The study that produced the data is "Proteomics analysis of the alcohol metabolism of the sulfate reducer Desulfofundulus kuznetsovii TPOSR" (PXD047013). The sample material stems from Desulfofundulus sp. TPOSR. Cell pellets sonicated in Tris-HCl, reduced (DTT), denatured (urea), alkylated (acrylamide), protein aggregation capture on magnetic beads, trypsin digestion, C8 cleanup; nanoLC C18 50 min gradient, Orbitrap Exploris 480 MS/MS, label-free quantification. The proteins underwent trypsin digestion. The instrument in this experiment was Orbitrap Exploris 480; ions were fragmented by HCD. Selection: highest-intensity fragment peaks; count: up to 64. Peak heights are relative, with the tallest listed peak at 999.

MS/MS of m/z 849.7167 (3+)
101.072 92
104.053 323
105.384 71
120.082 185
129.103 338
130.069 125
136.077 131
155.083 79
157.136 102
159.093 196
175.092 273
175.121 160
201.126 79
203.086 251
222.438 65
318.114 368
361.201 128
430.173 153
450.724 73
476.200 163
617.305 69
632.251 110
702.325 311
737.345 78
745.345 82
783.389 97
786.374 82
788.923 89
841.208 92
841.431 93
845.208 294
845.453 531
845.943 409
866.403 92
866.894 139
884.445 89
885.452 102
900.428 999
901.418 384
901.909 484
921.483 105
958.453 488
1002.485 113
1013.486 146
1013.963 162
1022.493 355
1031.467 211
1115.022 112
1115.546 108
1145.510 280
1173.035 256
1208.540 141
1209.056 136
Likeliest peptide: MADWQIAEEAEK[+42.0106]NM[+15.9949]PTPGEWR
Assignment confidence: fairly confident
Elemental formula: C110H163N29O37S2
Intensity explained: 44%
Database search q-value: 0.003
Protein: Formate--tetrahydrofolate ligase (fhs, A0A1M6DXT7)
Neutral mass: 2546.128 Da
Fragment annotation:
imm. Q	101.072
imm. M	104.053
internal-PG	155.083
imm. W	159.093
a2	175.092
y1	175.121
b2	203.086
b3	318.114
y2	361.201
internal-DWQ	430.173
b5	632.251
y12^2+	737.345
b6	745.345
y14^2+	866.403
y15^2+	901.909
y16^2+	958.453
y17-H2O^2+	1013.486
y17-NH3^2+	1013.963
y17^2+	1022.493
b10	1145.510
y19^2+	1173.035
y20^2+	1208.540